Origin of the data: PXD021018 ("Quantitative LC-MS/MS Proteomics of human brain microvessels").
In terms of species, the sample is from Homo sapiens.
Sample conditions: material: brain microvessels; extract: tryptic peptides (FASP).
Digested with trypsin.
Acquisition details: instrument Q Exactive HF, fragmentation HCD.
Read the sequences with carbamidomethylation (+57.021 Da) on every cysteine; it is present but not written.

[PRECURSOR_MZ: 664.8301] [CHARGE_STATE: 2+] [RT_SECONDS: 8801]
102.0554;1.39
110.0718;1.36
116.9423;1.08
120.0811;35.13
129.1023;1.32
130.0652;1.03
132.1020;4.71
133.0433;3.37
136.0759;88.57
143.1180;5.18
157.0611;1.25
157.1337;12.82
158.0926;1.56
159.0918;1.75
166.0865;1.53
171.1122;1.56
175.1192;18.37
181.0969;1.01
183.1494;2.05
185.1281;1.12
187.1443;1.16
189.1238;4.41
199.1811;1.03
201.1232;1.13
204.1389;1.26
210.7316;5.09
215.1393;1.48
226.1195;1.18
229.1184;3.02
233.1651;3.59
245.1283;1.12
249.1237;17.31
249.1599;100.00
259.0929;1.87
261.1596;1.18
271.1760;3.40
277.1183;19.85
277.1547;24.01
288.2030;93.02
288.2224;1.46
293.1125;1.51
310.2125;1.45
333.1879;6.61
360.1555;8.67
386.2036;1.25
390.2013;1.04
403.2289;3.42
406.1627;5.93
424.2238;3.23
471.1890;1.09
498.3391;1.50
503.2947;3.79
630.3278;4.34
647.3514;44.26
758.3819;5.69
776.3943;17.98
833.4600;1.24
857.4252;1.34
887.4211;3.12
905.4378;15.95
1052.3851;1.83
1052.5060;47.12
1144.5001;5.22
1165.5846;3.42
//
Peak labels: y1 at 175.1192, y2 at 288.2030, y3 at 403.2289, y5 at 647.3514, y6 at 776.3943, y7 at 905.4378, y8 at 1052.5060, y9 at 1165.5846, b2 at 277.1547, b3 at 424.2238, y1-17 at 158.0926, y2-17 at 271.1760, y3-17 at 386.2036, y5-17 at 630.3278, y6-18 at 758.3819, y7-18 at 887.4211, a2 at 249.1599, int. DI-28 at 201.1232, int. DI at 229.1184, int. IF-28 at 233.1651, int. PF at 245.1283, int. FE-28 at 249.1237, int. EE at 259.0929, int. IF at 261.1596, int. FE at 277.1183, int. PFD at 360.1555, int. IFE at 390.2013, int. FEE at 406.1627, immonium E at 102.0554, immonium F at 120.0811, immonium Y at 136.0759
Interpretation: YIFEEPFDIR
Confidence: confident, 99%
Molecular formula: C64H89N13O18 | Error: +0.6 ppm | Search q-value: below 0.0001 | Precursor neutral mass: 1327.646 Da | Peptide ends: one end was not made by the enzyme